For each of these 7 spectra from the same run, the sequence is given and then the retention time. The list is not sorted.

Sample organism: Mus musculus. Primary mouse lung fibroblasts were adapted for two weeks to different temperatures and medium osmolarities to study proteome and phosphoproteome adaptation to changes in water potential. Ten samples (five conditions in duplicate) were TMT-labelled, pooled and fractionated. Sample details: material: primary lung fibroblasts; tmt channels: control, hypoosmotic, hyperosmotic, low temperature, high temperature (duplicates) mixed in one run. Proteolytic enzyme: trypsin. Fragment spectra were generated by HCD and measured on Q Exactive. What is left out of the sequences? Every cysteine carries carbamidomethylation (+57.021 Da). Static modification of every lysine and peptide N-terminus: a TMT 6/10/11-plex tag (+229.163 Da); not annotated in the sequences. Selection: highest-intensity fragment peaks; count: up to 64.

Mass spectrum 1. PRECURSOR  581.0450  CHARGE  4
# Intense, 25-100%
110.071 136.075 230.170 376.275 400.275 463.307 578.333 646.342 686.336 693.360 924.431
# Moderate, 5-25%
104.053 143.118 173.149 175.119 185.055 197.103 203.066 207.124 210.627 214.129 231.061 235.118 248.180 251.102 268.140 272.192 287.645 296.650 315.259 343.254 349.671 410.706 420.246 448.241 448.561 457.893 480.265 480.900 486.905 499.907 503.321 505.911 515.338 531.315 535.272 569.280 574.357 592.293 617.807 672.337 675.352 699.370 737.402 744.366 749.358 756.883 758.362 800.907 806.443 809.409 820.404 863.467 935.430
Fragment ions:
104.053	imm(M)
110.071	imm(H)
136.075	imm(Y)
185.055	int(DS-H2O)
203.066	int(DS)
207.124	int(PH-CO)
214.129	int(GR)
230.170	whole tag
231.061	int(DD)
235.118	int(PH)
315.259	a1
343.254	b1
376.275	y1
400.275	b2
448.241	int(GRPH)
457.893	b10^3
463.307	y2
486.905	b11^3
503.321	a3
505.911	b12^3
531.315	b3
535.272	y8-H2O^2
569.280	b8^2
578.333	y3
617.807	b9^2
646.342	b4
675.352	y4-H2O
686.336	b10^2
693.360	y4
699.370	y11^2
749.358	b12-H2O^2
756.883	y12^2
758.362	b12^2
806.443	y5
809.409	b5
863.467	y6
924.431	b6
Proposed peptide: LGMDYDGRPHSGLDDSK
How sure: high, 99%
Elution time: 79.9 minutes

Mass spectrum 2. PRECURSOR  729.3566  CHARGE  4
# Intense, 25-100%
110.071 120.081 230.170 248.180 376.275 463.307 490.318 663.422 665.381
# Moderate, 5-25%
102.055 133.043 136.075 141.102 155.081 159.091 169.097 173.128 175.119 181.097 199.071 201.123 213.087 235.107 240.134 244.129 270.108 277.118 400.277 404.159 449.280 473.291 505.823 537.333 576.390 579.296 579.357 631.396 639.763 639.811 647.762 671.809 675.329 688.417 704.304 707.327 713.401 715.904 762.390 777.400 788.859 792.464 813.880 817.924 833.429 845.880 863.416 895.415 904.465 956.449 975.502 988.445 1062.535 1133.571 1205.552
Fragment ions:
102.055	imm(E)
110.071	imm(H)
120.081	imm(F)
136.075	imm(Y)
173.128	int(SL-CO)
201.123	int(SL)
213.087	int(DP)
230.170	whole tag
235.107	int(AY)
277.118	int(FE)
376.275	y1
463.307	y2
576.390	y3
663.422	y4
671.809	b10^2
707.327	b11^2
713.401	b5-CH4SO
777.400	b5
788.859	b12^2
792.464	y5
845.880	b13^2
895.415	b14^2
988.445	b16^2
1205.552	b9
Proposed peptide: M[+15.9949]IATDPDDTHAYNVADFESLSK
How sure: high, 99%
Elution time: 121.8 minutes

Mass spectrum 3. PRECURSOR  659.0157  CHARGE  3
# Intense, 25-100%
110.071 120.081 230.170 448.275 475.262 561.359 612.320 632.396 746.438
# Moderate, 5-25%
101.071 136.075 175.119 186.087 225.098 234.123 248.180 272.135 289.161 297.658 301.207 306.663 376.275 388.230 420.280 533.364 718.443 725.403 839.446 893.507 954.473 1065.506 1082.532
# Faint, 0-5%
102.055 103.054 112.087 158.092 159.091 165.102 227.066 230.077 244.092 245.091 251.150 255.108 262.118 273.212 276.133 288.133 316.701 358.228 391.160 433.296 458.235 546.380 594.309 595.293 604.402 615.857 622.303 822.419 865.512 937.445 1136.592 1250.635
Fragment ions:
101.071	imm(Q)
110.071	imm(H)
112.087	imm(R-NH3)
120.081	imm(F)
158.092	y1-NH3
175.119	y1
186.087	int(AN)
225.098	int(HS)
230.077	int(DN)
230.170	whole tag
234.123	int(NF-CO)
244.092	int(QD)
251.150	int(LH)
262.118	int(NF)
272.135	y2-NH3
273.212	a1
276.133	int(FQ)
289.161	y2
297.658	y5-H2O^2
301.207	b1
306.663	y5^2
388.230	y3
391.160	int(FQD)
420.280	a2
448.275	b2
458.235	y4-NH3
475.262	y4
533.364	a3
561.359	b3
594.309	y5-H2O
595.293	y5-NH3
604.402	a4
612.320	y5
632.396	b4
718.443	a5
725.403	y6
746.438	b5
822.419	y7-NH3
839.446	y7
865.512	a6
893.507	b6
937.445	y8-NH3
954.473	y8
1065.506	y9-NH3
1082.532	y9
1136.592	b8
1250.635	b9
Proposed peptide: AFIANFQDNLHSVNR
How sure: high, 99%
Elution time: 113.9 minutes

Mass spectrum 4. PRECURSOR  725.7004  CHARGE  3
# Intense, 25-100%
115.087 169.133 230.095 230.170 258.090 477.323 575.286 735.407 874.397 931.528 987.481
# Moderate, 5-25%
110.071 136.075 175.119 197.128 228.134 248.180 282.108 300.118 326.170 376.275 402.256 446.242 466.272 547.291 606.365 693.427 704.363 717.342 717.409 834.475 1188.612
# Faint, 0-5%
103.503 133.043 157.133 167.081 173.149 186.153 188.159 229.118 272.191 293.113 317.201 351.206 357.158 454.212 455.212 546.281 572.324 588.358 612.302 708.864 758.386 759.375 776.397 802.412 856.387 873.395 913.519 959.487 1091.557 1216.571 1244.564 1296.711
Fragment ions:
133.043	imm(C(cam))
169.133	int(PV-CO)
197.128	int(PV)
229.118	int(DL)
230.095	int(PC-CO)
230.170	whole tag
258.090	int(PC)
282.108	int(PSD-H2O)
300.118	int(PSD)
317.201	b1
326.170	int(DLP)
357.158	int(CPV)
376.275	y1
446.242	b2
454.212	int(PCPV)
455.212	int(PVEE)
466.272	y6^2
477.323	y2
546.281	y7^2
547.291	a3
575.286	b3
588.358	y3-H2O
606.365	y3
708.864	y10^2
735.407	y4
759.375	b5
834.475	y5
856.387	b6-H2O
874.397	b6
913.519	y6-H2O
931.528	y6
959.487	a7
987.481	b7
1091.557	y7
1188.612	y8
1216.571	a9
1244.564	b9
Proposed peptide: SEEPSDLPCPVEETK
How sure: high, 99%
Elution time: 86.0 minutes

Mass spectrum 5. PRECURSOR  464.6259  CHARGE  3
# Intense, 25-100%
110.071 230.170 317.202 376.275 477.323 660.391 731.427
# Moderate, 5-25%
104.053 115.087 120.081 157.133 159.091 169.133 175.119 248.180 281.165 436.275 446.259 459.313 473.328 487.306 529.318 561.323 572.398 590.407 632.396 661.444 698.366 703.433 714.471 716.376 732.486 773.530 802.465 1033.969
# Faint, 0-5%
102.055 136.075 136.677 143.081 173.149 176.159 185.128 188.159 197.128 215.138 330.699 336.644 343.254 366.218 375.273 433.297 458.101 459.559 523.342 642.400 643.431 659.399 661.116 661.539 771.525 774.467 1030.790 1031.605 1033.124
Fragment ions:
115.087	int(AA-CO)
120.081	imm(F)
143.081	int(AA)
157.133	int(AL-CO)
169.133	int(PV-CO)
185.128	int(AL)
197.128	int(PV)
215.138	int(LT)
230.170	whole tag
317.202	b1
376.275	y1
436.275	a2
446.259	b2-H2O
459.313	y2-H2O
477.323	y2
561.323	b3
572.398	y3-H2O
590.407	y3
632.396	a4
643.431	y4-H2O
660.391	b4
661.444	y4
703.433	a5
714.471	y5-H2O
731.427	b5
732.486	y5
774.467	a6
802.465	b6
Proposed peptide: SFPVAALTK
How sure: high, 99%
Elution time: 117.6 minutes

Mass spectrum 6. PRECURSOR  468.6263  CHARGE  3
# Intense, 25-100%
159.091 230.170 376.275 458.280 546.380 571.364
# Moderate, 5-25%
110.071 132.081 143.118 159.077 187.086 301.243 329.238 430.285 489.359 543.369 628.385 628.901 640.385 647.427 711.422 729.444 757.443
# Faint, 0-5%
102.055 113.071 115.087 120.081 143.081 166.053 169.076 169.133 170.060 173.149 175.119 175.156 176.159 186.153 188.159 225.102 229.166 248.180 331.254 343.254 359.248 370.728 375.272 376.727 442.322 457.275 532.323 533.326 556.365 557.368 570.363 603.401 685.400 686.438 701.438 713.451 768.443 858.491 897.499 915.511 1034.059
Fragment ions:
102.055	imm(E)
159.077	int(TG)
159.091	imm(W)
230.170	whole tag
301.243	a1
329.238	b1
359.248	y1-NH3
376.275	y1
430.285	a2
458.280	b2
489.359	y2
543.369	a3
546.380	y3
571.364	b3
647.427	y4
729.444	a4
757.443	b4
858.491	b5
897.499	b6-H2O
915.511	b6
Proposed peptide: VELWTGIK
How sure: high, 99%
Elution time: 129.7 minutes

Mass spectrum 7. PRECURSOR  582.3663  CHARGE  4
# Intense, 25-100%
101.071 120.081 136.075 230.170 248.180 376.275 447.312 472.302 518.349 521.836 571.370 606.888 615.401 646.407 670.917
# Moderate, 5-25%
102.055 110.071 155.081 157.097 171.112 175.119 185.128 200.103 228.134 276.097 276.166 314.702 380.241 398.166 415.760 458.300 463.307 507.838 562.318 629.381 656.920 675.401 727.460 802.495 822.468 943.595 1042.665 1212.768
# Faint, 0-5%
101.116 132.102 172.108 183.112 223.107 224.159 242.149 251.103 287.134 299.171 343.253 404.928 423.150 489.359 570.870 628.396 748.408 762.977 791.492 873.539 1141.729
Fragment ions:
101.071	imm(Q)
157.097	int(GV)
171.112	int(VA)
172.108	int(AQ-CO)
185.128	int(AL)
200.103	int(AQ)
224.159	y2^2
228.134	int(VQ)
230.170	whole tag
242.149	int(QL)
299.171	int(VAQ)
376.275	y1
380.241	b3^2
415.760	b4^2
447.312	y2
472.302	b5^2
518.349	y3
521.836	b6^2
571.370	b7^2
606.888	b8^2
628.396	y4-H2O
629.381	y4-NH3
646.407	y4
670.917	b9^2
727.460	b10^2
762.977	b11^2
791.492	b12^2
802.495	y6
873.539	y7
943.595	b5
1042.665	b6
1141.729	b7
1212.768	b8
Proposed peptide: KGDALVVAQLAGVQAAK
How sure: high, 99%
Elution time: 126.9 minutes